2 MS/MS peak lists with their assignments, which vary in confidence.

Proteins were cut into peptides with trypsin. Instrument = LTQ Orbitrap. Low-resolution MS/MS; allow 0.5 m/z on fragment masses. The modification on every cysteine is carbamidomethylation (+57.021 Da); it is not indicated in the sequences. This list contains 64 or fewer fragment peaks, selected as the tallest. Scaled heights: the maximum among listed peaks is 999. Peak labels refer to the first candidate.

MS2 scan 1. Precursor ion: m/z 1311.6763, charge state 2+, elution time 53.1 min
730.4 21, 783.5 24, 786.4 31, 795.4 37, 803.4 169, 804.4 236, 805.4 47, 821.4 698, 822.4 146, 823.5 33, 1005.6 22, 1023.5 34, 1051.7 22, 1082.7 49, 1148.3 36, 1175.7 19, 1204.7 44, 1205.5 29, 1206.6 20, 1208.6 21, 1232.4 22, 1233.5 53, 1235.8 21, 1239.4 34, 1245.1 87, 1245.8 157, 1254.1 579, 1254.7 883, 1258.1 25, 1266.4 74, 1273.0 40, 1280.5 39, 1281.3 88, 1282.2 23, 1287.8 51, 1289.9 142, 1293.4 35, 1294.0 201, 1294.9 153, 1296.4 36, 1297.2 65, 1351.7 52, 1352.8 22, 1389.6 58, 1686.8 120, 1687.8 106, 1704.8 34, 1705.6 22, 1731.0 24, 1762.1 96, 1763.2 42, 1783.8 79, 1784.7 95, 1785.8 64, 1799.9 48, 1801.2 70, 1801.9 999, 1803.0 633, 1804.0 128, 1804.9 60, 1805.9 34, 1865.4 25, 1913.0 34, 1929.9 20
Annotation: 803.4 -> y7-H2O | 804.4 -> y7-NH3 | 821.4 -> y7 | 822.4 -> y7+i | 1005.6 -> a9 | 1175.7 -> y11-H2O | 1233.5 -> b11 | 1245.1 -> y23-H2O(2+) | 1254.1 -> y23(2+) | 1389.6 -> y13 | 1686.8 -> b16 | 1687.8 -> b16+i | 1783.8 -> b17-H2O | 1784.7 -> b17-NH3 | 1785.8 -> b17-NH3+i | 1799.9 -> y17 | 1801.9 -> b17 | 1803.0 -> b17+i | 1913.0 -> b18-NH3 | 1929.9 -> b18
Assignment: DFLM[+15.9949]AQTPLSLPVSLGDQASISCR
Certainty: moderate

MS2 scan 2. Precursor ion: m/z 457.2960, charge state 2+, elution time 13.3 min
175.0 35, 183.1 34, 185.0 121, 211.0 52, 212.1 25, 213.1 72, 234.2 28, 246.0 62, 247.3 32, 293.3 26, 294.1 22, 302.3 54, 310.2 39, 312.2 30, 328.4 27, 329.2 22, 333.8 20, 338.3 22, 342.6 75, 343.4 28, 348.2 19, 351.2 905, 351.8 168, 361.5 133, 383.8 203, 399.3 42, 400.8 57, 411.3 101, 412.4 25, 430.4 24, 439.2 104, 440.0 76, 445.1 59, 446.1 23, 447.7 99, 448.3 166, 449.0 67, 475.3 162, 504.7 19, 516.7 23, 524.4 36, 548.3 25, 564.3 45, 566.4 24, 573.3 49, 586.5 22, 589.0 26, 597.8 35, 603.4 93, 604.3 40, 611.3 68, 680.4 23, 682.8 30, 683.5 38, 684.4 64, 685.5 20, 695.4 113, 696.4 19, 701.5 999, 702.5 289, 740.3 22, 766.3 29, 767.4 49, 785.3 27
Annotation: 185.0 -> a2 | 213.1 -> b2 | 234.2 -> y2 | 310.2 -> b3 | 351.2 -> y6(2+) | 411.3 -> a4 | 439.2 -> b4 | 448.3 -> precursor-H2O(2+) | 475.3 -> y4 | 680.4 -> b6 | 684.4 -> y6-NH3 | 685.5 -> y6-NH3+i | 701.5 -> y6 | 702.5 -> y6+i | 767.4 -> b7
Assignment: IVPELKSK
Certainty: very strong
Modified residues: none; Precursor error: +14.2 ppm